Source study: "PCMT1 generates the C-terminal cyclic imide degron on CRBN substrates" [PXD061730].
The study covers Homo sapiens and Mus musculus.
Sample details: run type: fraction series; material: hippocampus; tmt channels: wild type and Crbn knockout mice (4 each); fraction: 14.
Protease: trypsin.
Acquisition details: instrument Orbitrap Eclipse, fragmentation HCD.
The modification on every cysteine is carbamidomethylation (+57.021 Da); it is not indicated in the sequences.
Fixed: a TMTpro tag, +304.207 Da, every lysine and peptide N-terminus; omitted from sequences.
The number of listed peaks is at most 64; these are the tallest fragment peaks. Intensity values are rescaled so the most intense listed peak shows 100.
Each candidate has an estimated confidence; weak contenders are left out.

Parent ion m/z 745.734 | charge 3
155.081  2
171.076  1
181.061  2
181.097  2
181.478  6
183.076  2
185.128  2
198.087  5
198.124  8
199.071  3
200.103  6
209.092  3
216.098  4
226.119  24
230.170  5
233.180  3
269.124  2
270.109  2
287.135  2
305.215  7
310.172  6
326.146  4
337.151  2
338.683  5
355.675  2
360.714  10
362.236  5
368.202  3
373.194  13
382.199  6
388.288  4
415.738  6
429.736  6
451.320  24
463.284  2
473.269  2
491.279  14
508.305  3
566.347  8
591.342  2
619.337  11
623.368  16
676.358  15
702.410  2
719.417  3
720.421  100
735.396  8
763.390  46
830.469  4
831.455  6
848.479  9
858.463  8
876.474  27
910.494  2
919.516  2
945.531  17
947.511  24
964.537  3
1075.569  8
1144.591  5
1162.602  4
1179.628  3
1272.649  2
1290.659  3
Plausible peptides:
#1 GEQGSLAQSQPQPGDK: almost certain
PTMs: only the fixed ones
Monoisotopic mass: 2234.1788 Da
Protein: Insulin receptor substrate 2 (Irs2, P81122)
Location: 1249-1264
Protein's organism: Mus musculus
Stretches of unproven order: none
Fragment ions: y4+ 720.421 | b5+ 763.390 | b6+ 876.474 | internal QP 226.119 | b7+ 947.511 | y1+ 451.320 | y6+ 945.531 | y3+ 623.368 | b4+ 676.358 | b2+ 491.279 | b3+ 619.337 | y4++ 360.714 | y5+ 848.479 | a5+ 735.396 | b6-H2O+ 858.463 | b8+ 1075.569 | internal QP-CO 198.124 | y2+ 566.347 | cleaved tag 305.215 | y5-NH3+ 831.455 | internal AQ 200.103 | y5-H2O++ 415.738 | b1+ 362.236 | internal QS-H2O 198.087 | b9-H2O+ 1144.591 | b9+ 1162.602 | internal QS 216.098 | y5-H2O+ 830.469 | b10+ 1290.659 | a7+ 919.516 | internal AQS-H2O 269.124 | a2+ 463.284 | internal PGD 270.109 | internal AQS 287.135 | internal LA 185.128 | a3+ 591.342 | y4-H2O+ 702.410 | b10-H2O+ 1272.649 | y6++ 473.269 | internal PG 155.081